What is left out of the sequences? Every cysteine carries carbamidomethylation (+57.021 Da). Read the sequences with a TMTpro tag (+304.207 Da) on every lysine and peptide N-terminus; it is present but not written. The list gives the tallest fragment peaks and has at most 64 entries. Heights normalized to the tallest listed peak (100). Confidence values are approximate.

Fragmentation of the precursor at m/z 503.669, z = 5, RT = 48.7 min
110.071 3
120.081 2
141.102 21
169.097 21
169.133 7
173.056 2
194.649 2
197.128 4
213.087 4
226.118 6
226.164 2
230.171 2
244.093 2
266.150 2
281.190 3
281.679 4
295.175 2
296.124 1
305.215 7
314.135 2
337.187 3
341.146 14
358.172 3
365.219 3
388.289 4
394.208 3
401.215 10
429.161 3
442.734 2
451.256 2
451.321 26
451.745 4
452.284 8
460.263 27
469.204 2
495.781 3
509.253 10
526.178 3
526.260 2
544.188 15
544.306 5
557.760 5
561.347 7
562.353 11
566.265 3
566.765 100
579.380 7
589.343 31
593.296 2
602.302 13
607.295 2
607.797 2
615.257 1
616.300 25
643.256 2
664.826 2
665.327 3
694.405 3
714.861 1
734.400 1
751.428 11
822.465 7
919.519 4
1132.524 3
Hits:
* FHPDTDDVPVPAPAGDQK (confidence 99%)
PTMs: only the fixed ones
Molecular formula: C100[13C]14H174N24[15N]4O35
Calculated mass: 2513.3047 Da
Explained intensity: 91%
Backbone bonds with an ion: 15 of 17
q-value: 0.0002
Source protein: Nucleobindin-1 (NUCB1, Q02818)
Neutral mass: 2513.309 Da
Peak identities: 566.765 (b7(2+)); 589.343 (b2); 460.263 (y6(2+)); 451.321 (y1); 616.300 (b8(2+)); 169.097 (internal-PA); 141.102 (internal-PA-CO); 544.188 (internal-PDTDD); 341.146 (internal-PAGD); 751.428 (y4); 562.353 (y2-NH3); 509.253 (b6(2+)); 401.215 (b4(2+)); 452.284 (b1); 579.380 (y2); 169.133 (internal-VP-CO); 561.347 (a2); 305.215 (cleaved tag); 822.465 (y5); 226.118 (internal-PAG); 557.760 (b7-H2O(2+)); 544.306 (y8(2+)); 281.679 (y2-NH3(2+)); 197.128 (internal-VP); 213.087 (internal-PD); 919.519 (y6); 110.071 (imm. H); 429.161 (internal-PDTD); 337.187 (internal-PAPA); 495.781 (y7(2+)); 665.327 (b9(2+) 13C); 694.405 (y3); 394.208 (internal-PAPAG); 1132.524 (b7); 365.219 (internal-PVPA); 664.826 (b9(2+)); 266.150 (internal-PAP); 607.797 (b8-H2O(2+) 13C); 295.175 (b2(2+)); 120.081 (imm. F); 226.164 (y1(2+)); 442.734 (b5-H2O(2+)); 643.256 (internal-PDTDDV); 451.256 (y6-H2O(2+)); 469.204 (internal-PAGDQ); 173.056 (internal-GD); 607.295 (b8-H2O(2+)); 244.093 (internal-DQ); 314.135 (internal-PDT); 296.124 (internal-PDT-H2O); 734.400 (y4-NH3)

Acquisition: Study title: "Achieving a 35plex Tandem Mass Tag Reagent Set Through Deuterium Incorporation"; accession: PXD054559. Taxonomy: Homo sapiens. Conditions of this sample: material: cells. Proteolysis: trypsin. Fragmentation was done with HCD.